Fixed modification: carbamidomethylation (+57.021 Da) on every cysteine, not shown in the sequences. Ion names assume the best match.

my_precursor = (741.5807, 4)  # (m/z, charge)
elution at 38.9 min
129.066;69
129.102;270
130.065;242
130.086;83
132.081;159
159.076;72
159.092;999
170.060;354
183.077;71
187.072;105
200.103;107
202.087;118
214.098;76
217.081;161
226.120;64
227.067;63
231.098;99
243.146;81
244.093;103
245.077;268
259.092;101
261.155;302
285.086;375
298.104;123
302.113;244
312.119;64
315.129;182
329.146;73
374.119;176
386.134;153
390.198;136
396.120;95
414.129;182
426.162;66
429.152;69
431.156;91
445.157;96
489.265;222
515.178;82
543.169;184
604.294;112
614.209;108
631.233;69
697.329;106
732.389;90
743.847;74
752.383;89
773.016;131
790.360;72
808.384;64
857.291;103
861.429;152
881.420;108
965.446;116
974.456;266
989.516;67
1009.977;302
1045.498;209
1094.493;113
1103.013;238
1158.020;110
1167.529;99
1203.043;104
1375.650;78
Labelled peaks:
int(AG) 129.066
y1-H2O 129.102
y1-NH3 130.086
int(DA-CO) 159.076
W immonium 159.092
int(DA) 187.072
int(AQ) 200.103
int(DE-CO) 217.081
int(DE-H2O) 227.067
int(EE-CO) 231.098
y2-H2O 243.146
int(QD) 244.093
int(DE) 245.077
int(EE) 259.092
y2 261.155
b2 302.113
int(AQD) 315.129
int(EAQ) 329.146
int(DEE) 374.119
y3 390.198
b3 431.156
int(DEEA) 445.157
y4 489.265
y5 604.294
b5 631.233
y18^3+ 697.329
y6 732.389
y12^2+ 752.383
y13-NH3^2+ 808.384
b7-NH3 857.291
y7 861.429
y14^2+ 881.420
y16-H2O^2+ 965.446
y16^2+ 974.456
y8 989.516
y17^2+ 1009.977
y18^2+ 1045.498
y19-NH3^2+ 1094.493
y19^2+ 1103.013
y20-H2O^2+ 1158.020
y11 1375.650
Rank 1: WDEEAQDAAGEEEKEQEKEKDVENK
Est. probability: 99%
Modified residues: none | Matched intensity: 68% | Bond coverage: 17 of 24 | Source protein: Cancer/testis antigen family 47 member B1 (CT47B1, P0C2W7) | Position in protein: 268-292 | Taxon: Homo sapiens | Order taken from the database: W1-D2, E4-A5, G10-E11, E15-E17, N24-K25

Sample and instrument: Derived from Homo sapiens. Sample details: clinical group: histologically normal; time: adult; material: testis; extract: basic reversed-phase peptide fractionation; method: basic reversed-phase fractionation, LTQ Orbitrap Elite; fraction: 08. Peptides were produced with trypsin as the protease. Fragmentation mode: HCD.